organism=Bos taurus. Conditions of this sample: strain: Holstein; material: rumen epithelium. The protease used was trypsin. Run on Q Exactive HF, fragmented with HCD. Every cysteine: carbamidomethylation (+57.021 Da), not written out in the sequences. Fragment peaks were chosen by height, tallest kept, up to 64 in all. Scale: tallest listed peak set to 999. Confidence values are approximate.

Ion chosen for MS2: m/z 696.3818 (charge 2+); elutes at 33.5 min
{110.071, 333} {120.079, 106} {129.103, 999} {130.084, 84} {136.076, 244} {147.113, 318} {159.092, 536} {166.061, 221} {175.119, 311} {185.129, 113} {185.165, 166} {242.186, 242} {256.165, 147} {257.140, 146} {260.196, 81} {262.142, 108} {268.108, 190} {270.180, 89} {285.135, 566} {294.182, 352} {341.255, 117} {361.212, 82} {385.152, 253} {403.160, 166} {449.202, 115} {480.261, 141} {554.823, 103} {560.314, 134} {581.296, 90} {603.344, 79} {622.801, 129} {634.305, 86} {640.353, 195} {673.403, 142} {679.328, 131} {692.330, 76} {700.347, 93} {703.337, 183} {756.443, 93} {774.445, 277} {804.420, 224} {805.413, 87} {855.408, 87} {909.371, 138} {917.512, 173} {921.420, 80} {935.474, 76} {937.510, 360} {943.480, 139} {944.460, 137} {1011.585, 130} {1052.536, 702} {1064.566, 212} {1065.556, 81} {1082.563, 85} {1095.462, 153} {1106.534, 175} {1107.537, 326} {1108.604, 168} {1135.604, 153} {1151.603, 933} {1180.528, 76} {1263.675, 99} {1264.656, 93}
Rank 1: KGAAFLGLGTDSVR
P(correct): 0.90
Modified residues: none
Elemental formula: C61H102N18O19
Calculated mass: 1390.7569 Da
Cleavages seen: 7 of 13
Protein match: Cysteine sulfinic acid decarboxylase (CSAD, A0AAA9T8U5)
Taxon: Bos taurus
Peaks accounted for: 175.119 is y(1) | 634.305 is y(6) | 804.420 is y(8) | 917.512 is y(9) | 1064.566 is y(10) | 1135.604 is y(11) | 1263.675 is y(13) | 120.079 is imm. F